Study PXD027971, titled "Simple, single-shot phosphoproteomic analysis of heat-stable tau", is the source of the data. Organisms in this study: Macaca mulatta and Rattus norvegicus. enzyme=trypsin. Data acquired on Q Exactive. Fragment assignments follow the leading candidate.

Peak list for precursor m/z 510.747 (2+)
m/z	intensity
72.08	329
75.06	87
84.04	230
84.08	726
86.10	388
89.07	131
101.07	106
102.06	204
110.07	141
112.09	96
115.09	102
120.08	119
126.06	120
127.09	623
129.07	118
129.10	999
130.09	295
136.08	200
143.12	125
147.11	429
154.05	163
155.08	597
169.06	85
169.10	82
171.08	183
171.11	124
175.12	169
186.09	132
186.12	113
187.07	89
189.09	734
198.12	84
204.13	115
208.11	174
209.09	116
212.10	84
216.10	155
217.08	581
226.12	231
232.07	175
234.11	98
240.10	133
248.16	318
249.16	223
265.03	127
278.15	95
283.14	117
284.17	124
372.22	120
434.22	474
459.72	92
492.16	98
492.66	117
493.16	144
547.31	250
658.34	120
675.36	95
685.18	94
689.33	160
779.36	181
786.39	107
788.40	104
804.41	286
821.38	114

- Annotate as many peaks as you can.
  147.11 = y1, 248.16 = y2, 434.22 = y4, 547.31 = y5, 675.36 = y6, 804.41 = y7, 217.08 = b2, 129.10 = y1-H2O, 130.09 = y1-NH3, 658.34 = y6-NH3, 786.39 = y7-H2O, 189.09 = a2, 84.04 = immonium E-H2O, 84.08 = immonium K-NH3, 86.10 = immonium L/I, 101.07 = immonium Q, 102.06 = immonium E

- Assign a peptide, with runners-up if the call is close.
  SEEQIGETK, 0.99

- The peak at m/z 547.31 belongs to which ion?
  The peak at m/z 547.31 belongs to y5, i.e. the last 5 residues (IGETK), charge 1+.

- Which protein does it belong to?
  Ankyrin 2 (ANK2, F7H4E8, Macaca mulatta), residues 2250 to 2258 (not unique: other genes encoding it, 1).

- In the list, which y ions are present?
  y1, y2, y4, y5, y6 and y7.

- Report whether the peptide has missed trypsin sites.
  Missed cleavages: none.